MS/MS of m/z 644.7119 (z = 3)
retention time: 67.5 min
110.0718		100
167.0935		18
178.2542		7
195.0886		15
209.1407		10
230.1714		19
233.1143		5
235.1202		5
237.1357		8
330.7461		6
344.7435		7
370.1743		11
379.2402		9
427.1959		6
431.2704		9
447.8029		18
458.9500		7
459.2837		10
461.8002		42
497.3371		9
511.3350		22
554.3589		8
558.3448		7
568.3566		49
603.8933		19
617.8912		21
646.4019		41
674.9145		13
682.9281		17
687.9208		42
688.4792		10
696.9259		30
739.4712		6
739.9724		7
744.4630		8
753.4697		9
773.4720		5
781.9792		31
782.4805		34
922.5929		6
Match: [TMT6plex]-TK[TMT6plex]PHVNVGTIGHVD
Confidence: near certain, 99%
Competing matches: n/a
Modified residues: a TMT 6/10/11-plex tag on the N-terminus and a TMT 6/10/11-plex tag on K2
Formula: C80[13C]8H144N22[15N]2O24
Calculated mass: 1931.0994 Da
Share of listed intensity explained: 78%
Cleavages seen: 10 of 13
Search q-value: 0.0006
From protein: Elongation factor Tu (tuf, B8G1W4)
Position in protein: 9-22
Taxon: Desulfitobacterium hafniense
Termini: one end was not made by the enzyme
Order not fixed by the main ion series: T1-K2, P3-H4, V13-D14
Marked peaks:
110.0718		100 = imm H
167.0935		18 = internal GH-CO
178.2542		7 = ?
195.0886		15 = internal GH
209.1407		10 = internal HV-CO
230.1714		19 = cleaved tag
233.1143		5 = y2+
235.1202		5 = internal PH
237.1357		8 = internal HV
330.7461		6 = ?
344.7435		7 = b2++
370.1743		11 = y3+
379.2402		9 = ?
427.1959		6 = y4+
431.2704		9 = ?
447.8029		18 = ?
458.9500		7 = ?
459.2837		10 = ?
461.8002		42 = b4++
497.3371		9 = ?
511.3350		22 = b5++
554.3589		8 = ?
558.3448		7 = ?
568.3566		49 = b6++
603.8933		19 = ?
617.8912		21 = b7++
646.4019		41 = b8++
674.9145		13 = ?
682.9281		17 = ?
687.9208		42 = b9-H2O++
688.4792		10 = b2+
696.9259		30 = b9++
739.4712		6 = ?
739.9724		7 = ?
744.4630		8 = b10-H2O++
753.4697		9 = b10++
773.4720		5 = b11-NH3++
781.9792		31 = b11++
782.4805		34 = b11++ isotope
922.5929		6 = b4+

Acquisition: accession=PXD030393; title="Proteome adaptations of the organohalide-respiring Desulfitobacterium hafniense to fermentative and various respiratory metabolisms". This one is from Desulfitobacterium hafniense DCB-2. Experimental condition: strain: DCB-2; material: cells; extract: OFF-Gel peptide fraction; fraction: 11. The proteins were cleaved with trypsin. Tandem mass spectra were obtained on Orbitrap Fusion Lumos by means of HCD fragmentation.